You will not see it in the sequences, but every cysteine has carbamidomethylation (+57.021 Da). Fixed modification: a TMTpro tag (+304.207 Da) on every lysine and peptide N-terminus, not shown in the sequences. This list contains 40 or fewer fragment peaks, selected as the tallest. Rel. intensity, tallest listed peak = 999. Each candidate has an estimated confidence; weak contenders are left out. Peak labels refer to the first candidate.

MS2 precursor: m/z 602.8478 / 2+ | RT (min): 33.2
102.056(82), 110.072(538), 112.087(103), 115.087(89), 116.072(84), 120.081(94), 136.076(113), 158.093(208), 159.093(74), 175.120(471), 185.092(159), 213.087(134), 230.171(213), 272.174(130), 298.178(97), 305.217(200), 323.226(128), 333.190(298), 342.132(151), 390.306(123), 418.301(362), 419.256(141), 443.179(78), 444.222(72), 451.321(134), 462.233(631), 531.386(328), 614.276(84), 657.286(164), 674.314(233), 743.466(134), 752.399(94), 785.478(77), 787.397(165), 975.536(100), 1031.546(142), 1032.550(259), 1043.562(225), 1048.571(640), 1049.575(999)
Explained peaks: 102.056 imm. E, 112.087 imm. R-NH3, 158.093 y1-NH3, 175.120 y1, 305.217 intact tag, 333.190 y3, 342.132 internal PDE, 390.306 a1, 418.301 b1, 443.179 internal PDET, 444.222 y4-H2O, 462.233 y4, 531.386 b2, 657.286 y6-NH3, 674.314 y6, 743.466 b4, 787.397 y7
Assignment: LLPDETGR, secure, 99%
Mods: only the fixed ones | Elemental formula: C46[13C]7H90N12[15N]2O17 | Monoisotopic mass: 1203.6784 Da | Backbone bonds with an ion: 5 of 7 | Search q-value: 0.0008 | Taxon: Mus musculus | Observed mass: 1203.681 Da | Stretches of unproven order: P3-D4, T6-G7

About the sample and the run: Species sampled: Mus musculus. Protease: trypsin. The experiment used Orbitrap Fusion Lumos as its mass spectrometer.